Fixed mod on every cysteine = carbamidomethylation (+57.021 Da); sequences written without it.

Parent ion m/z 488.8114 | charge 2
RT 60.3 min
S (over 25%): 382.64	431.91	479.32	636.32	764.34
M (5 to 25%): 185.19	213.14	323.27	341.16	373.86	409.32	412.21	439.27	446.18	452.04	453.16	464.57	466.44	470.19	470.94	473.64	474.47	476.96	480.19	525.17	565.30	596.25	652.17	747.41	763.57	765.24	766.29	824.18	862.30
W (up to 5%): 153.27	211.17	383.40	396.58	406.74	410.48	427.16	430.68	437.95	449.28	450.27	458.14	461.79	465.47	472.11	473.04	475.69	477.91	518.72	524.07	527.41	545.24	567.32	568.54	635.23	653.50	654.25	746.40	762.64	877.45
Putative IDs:
* VLQALEGLK[+6.0201] (prob. 99%)
Mods: a heavy SILAC label on K9
Elemental formula: C38[13C]6H79N11O13
Calculated monoisotopic mass: 975.6060 Da
Matched intensity: 51%
Precursor neutral mass: 975.608 Da
Fragment assignments:
y3+	323.27
y5+	565.30
y6+	636.32
y7+	764.34
y7++	382.64
y8+	877.45
y8++	439.27
b2+	213.14
b3+	341.16
b4+	412.21
b6+	654.25
y7-H2O+	746.40
y7-NH3+	747.41
y7-H2O++	373.86
a2+	185.19
precursor-H2O++	479.32
y7+ 13C	765.24

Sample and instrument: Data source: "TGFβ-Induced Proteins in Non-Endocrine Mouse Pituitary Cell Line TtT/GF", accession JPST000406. Species sampled: Mus musculus. Proteins were digested with trypsin. The peptides were measured on LTQ Orbitrap. The fragment scans are low resolution (about ±0.5 m/z).